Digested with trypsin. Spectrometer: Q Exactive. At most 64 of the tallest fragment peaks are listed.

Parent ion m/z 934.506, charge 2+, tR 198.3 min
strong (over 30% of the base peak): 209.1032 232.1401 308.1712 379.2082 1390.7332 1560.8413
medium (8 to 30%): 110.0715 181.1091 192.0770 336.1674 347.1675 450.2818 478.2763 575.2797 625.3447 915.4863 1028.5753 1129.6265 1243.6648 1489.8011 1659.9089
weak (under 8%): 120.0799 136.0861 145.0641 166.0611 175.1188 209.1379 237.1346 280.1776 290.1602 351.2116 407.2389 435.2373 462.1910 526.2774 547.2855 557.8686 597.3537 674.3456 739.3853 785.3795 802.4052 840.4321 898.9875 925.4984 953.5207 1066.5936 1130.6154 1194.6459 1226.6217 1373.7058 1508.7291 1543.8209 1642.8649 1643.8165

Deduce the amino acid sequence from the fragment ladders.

A precursor at m/z 934.506 with charge 2+ means a neutral mass of 1866.997 Da.

y ions read from the C-terminal end; the starting point is water plus a proton (19.018):
y1 175.1188: +156.1010 = R
y2 232.1401: +57.0213 = G
y3 347.1675: +115.0274 = D
y4 462.1910: +115.0235 = D
y5 575.2797: +113.0887 = L/I
y6 674.3456: +99.0659 = V
y7 802.4052: +128.0596 = Q
y8 915.4863: +113.0811 = L/I
y9 1028.5753: +113.0890 = L/I
y10 1129.6265: +101.0512 = T
y11 1243.6648: +114.0383 = N
y12 1390.7332: +147.0684 = F
y13 1489.8011: +99.0679 = V
y14 1560.8413: +71.0402 = A
y15 1659.9089: +99.0676 = V
Remainder from the last y ion to MH+: 208.10 = a gap consistent with A + H

The b series is read from the N-terminus and starts from a proton (1.007):
b2 209.1032: +208.0959 = a gap consistent with A + H
b3 308.1712: +99.0680 = V
b4 379.2082: +71.0370 = A
b5 478.2763: +99.0681 = V
b6 625.3447: +147.0684 = F
b7 739.3853: +114.0406 = N
b8 840.4321: +101.0468 = T
b9 953.5207: +113.0886 = L/I
b10 1066.5936: +113.0729 = L/I

From these steps alone: [208.0959]VAVFNTLLQVLDDGR. L is written for L/I.

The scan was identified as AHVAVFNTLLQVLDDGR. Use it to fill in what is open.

208.0959 = AH (calculated 208.096)
Peptide mass: 1866.995 Da (calculated).

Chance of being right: 99%
Marked peaks:
110.0715 imm(H)
120.0799 imm(F)
175.1188 y1
181.1091 a2
209.1032 b2
209.1379 internal-HV-CO
232.1401 y2
237.1346 internal-HV
280.1776 a3
290.1602 b3-H2O
308.1712 b3
347.1675 y3
351.2116 a4
379.2082 b4
407.2389 internal-HVAV
450.2818 a5
462.1910 y4
478.2763 b5
575.2797 y5
597.3537 a6
625.3447 b6
674.3456 y6
739.3853 b7
785.3795 y7-NH3
802.4052 y7
840.4321 b8
898.9875 y16^2+
915.4863 y8
925.4984 prec-H2O^2+
953.5207 b9
1028.5753 y9
1066.5936 b10
1129.6265 y10
1243.6648 y11
1373.7058 y12-NH3
1390.7332 y12
1489.8011 y13
1543.8209 y14-NH3
1560.8413 y14
1642.8649 y15-NH3
1659.9089 y15